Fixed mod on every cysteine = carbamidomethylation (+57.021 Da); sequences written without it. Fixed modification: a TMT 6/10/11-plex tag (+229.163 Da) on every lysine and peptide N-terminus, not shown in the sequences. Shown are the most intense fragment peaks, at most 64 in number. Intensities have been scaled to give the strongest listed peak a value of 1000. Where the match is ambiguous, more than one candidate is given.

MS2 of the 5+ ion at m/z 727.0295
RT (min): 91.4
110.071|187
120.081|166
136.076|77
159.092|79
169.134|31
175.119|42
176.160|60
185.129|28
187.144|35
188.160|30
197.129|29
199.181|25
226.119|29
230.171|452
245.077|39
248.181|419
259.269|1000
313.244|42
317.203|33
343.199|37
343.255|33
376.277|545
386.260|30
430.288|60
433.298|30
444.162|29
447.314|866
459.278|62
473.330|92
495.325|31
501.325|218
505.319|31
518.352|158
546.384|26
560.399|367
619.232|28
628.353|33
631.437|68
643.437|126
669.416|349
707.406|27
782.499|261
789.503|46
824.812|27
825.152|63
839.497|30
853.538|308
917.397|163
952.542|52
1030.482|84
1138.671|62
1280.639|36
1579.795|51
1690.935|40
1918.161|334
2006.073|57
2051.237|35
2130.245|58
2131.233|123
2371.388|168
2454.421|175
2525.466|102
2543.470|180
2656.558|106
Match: SIAPAIALGN[+0.9840]SVVHKPDIQTAISGGTIIAK 50%; else SIAPAIALGN[+0.9840]SVVHKPDIQTALSGGTIIAK 50%
I/L variants: identical fragment masses.
Annotated peaks (first sequence): 110.071 = immonium H, 185.129 = int. IA, 230.171 = cleaved tag, 317.203 = b1, 343.199 = int. IQT, 376.277 = y1, 430.288 = b2, 447.314 = y2, 473.330 = a3, 495.325 = int. HK, 501.325 = b3, 560.399 = y3, 669.416 = b5, 707.406 = int. HKPD, 782.499 = b6, 824.812 = b20³⁺, 825.152 = b20³⁺ 13C, 853.538 = b7, 1138.671 = b10, 1918.161 = b15, 2130.245 = b17, 2131.233 = b17 13C, 2371.388 = b19, 2454.421 = b20-H2O, 2525.466 = b21-H2O, 2543.470 = b21, 2656.558 = b22

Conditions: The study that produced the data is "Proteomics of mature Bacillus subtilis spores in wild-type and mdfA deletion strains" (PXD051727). The material is from Bacillus subtilis PY79. Sample details: strain: PY79; material: mature spores; extract: high pH reversed-phase peptide fraction; fraction: 7. The proteins were cleaved with trypsin. Data acquired on Orbitrap Fusion.